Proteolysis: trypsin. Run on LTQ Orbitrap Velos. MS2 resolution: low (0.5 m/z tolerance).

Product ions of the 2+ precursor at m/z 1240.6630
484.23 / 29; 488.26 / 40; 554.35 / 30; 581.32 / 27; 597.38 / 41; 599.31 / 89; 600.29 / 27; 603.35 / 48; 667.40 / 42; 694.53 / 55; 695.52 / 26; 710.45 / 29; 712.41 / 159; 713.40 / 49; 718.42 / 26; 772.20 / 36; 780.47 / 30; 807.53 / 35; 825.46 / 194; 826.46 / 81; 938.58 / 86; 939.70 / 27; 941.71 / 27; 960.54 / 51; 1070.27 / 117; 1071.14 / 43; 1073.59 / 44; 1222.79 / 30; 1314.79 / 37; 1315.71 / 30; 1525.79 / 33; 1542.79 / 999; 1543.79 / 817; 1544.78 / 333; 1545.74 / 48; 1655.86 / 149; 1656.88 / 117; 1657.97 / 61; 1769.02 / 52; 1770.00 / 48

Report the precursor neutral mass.
Using (m/z − 1.00728) × 2, the mass is 2479.311 Da.

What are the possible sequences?
IIDGAELLIPMAGLINKDDELAR (confidence 0.99)

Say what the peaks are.
y4 = 488.26; b6-H2O = 581.32; b6 = 599.31; b6 13C = 600.29; y5 = 603.35; b7-H2O = 694.53; b7-H2O 13C = 695.52; b7 = 712.41; b7 13C = 713.40; y6 = 718.42; y14++ = 772.20; b8-H2O = 807.53; b8 = 825.46; b8 13C = 826.46; b9 = 938.58; b9 13C = 939.70; y17++ = 941.71; y8 = 960.54; y20++ = 1070.27; y9 = 1073.59; y12 = 1314.79; y12 13C = 1315.71; y14-NH3 = 1525.79; y14 = 1542.79; y14 13C = 1543.79; y15 = 1655.86; y15 13C = 1656.88; y16 = 1769.02; y16 13C = 1770.00

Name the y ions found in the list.
y4, y5, y6, y8, y9, y12, y14, y15, y16, y17 and y20.

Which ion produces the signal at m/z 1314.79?
mz=1314.79; ion=y12; description=the last 12 residues (AGLINKDDELAR), charge 1+

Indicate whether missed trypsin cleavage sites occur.
1 (after K17).